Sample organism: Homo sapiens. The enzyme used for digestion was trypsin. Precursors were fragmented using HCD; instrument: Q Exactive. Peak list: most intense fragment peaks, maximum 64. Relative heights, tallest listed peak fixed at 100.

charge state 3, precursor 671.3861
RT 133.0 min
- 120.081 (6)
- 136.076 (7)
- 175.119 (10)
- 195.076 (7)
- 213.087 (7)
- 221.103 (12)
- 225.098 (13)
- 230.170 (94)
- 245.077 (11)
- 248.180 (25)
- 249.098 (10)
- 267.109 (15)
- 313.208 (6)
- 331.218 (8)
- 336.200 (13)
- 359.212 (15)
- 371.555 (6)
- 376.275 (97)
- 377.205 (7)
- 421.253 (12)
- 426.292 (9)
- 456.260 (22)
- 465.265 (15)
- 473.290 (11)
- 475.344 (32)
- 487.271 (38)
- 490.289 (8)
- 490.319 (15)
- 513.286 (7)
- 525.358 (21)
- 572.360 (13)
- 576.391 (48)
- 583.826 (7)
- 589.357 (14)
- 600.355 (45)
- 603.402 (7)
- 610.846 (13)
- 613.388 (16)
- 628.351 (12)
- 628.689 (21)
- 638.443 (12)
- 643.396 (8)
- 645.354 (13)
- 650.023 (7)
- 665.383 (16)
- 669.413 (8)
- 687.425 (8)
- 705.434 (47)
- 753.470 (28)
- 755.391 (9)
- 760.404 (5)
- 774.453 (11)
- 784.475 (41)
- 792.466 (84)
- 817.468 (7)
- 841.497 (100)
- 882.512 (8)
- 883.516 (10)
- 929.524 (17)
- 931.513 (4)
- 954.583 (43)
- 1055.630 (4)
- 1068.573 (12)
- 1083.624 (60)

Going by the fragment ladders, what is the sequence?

The precursor ion at m/z 671.3861 carries charge 3+, so its neutral mass is 2011.136 Da.

y series, C-terminal end first, starting from the mass of water plus a proton (19.018):
y1 376.275: +357.257 = K(+229.16)
y2 475.344: +99.069 = V
y3 576.391: +101.047 = T
y4 705.434: +129.043 = E
y5 792.466: +87.032 = S
y6 929.524: +137.058 = H
How far from the last y ion to MH+? 1082.62 = a gap of unknown composition

Beginning at a proton (1.007), read the b ions from the N-terminus:
b1 359.212: +358.205 = E with the terminal +229.16
b2 487.271: +128.059 = Q
b3 600.355: +113.084 = L/I
b5 784.475: +184.120 = tentatively A + L/I, order unknown
b6 841.497: +57.022 = G
b7 954.583: +113.086 = L/I
b8 1083.624: +129.041 = E

So far the sequence reads (tmt)-EQL{184.120}GLEHSETVK(tmt), with masses in place of the unread parts. I and L are not distinguished.

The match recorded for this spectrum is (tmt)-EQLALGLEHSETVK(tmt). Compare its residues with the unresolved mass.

AL accounts for the 184.120 gap (calc. 184.121).
Calculated mass 2011.136 Da; observed 2011.136 Da.

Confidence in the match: 99%
Peak identities: {"internal-HS": 225.10, "intact tag": 230.17, "internal-EH-H2O": 249.10, "internal-EH": 267.11, "a1": 331.22, "b1": 359.21, "y1": 376.28, "y6-H2O(2+)": 456.26, "y6(2+)": 465.27, "y2": 475.34, "b2": 487.27, "a3": 572.36, "y3": 576.39, "b3": 600.36, "b9(2+)": 610.85, "b10-H2O(2+)": 645.35, "p-H2O(3+)": 665.38, "y4-H2O": 687.43, "y4": 705.43, "b12-H2O(2+)": 760.40, "y5-H2O": 774.45, "b5": 784.48, "y5": 792.47, "b6": 841.50, "y6": 929.52, "b7": 954.58, "a8": 1055.63, "b8": 1083.62}